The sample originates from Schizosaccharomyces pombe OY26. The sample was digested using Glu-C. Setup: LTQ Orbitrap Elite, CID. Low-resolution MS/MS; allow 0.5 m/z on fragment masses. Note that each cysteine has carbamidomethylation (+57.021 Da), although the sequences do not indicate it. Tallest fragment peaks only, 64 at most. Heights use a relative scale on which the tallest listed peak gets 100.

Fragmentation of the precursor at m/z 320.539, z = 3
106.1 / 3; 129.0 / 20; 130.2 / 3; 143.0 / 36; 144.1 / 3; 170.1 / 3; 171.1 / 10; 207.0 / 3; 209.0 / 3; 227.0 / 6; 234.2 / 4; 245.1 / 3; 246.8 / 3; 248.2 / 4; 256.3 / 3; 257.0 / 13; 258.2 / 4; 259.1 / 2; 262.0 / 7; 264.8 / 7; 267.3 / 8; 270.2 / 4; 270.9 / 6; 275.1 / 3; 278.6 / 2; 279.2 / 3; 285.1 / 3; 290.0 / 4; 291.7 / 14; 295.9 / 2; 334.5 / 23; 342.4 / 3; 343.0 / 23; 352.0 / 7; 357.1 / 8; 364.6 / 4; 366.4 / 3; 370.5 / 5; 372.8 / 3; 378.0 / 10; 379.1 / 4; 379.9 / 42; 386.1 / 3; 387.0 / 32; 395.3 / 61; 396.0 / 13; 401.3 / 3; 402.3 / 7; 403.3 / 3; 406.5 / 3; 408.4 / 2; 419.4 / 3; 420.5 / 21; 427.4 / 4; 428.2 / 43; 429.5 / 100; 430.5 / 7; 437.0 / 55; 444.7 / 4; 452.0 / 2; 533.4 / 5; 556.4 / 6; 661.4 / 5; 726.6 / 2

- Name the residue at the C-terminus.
  Serine, symbol S.

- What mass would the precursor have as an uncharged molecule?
  Using (m/z − 1.00728) × 3, the mass is 958.595 Da.

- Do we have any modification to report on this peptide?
  No modifications to list.

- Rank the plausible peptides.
  GIKKLWKS
Probability: 0.99
Lower-ranked matches: none

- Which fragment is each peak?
  106.1 y1
143.0 a2
171.1 b2
234.2 y2
267.3 y4^2
395.3 y6^2
420.5 y3
427.4 b4
428.2 b7^2
533.4 y4
661.4 y5

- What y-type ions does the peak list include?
  y1, y2, y3, y4, y5 and y6.

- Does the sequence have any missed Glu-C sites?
  The peptide contains none.

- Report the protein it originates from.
  Succinate dehydrogenase [ubiquinone] cytochrome b small subunit, mitochondrial (sdh4, Q9P7X0), residues 152 to 159.

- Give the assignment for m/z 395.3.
  The peak at m/z 395.3 is y6^2: the last 6 residues (KKLWKS), charge 2+.